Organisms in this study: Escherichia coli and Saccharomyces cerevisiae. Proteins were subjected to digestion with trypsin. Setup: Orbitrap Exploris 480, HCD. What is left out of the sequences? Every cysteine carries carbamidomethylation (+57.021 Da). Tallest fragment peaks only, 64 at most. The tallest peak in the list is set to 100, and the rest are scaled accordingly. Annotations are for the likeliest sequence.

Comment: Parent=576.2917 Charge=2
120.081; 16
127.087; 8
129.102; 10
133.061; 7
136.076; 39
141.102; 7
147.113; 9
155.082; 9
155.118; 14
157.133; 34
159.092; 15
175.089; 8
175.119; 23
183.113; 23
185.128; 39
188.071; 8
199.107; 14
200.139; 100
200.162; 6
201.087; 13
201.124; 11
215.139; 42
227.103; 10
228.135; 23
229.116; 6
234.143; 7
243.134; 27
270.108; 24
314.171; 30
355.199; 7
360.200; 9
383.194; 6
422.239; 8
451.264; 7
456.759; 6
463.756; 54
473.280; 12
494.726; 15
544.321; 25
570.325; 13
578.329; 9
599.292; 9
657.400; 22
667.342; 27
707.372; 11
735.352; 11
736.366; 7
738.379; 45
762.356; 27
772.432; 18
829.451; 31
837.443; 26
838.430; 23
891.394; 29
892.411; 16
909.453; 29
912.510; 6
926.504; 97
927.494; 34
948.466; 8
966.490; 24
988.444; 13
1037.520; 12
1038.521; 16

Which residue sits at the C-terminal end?
Lysine, K.

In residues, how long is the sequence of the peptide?
Number of residues: 10.

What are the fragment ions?
120.081 imm F, 129.102 y1-H2O, 147.113 y1, 215.139 a2, 243.134 b2, 314.171 b3, 422.239 y3, 578.329 y5, 707.372 y6, 909.453 y8, 988.444 b9-NH3

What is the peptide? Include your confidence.
LEAMEGVQFK 99%
Likely interfering peptide: LAEVASEYLR (2+, m/z 575.81): 175.119 y1, 185.128 b2, 451.264 y3, 667.342 y5, 738.379 y6, 837.443 y7, 966.490 y8, 1037.520 y9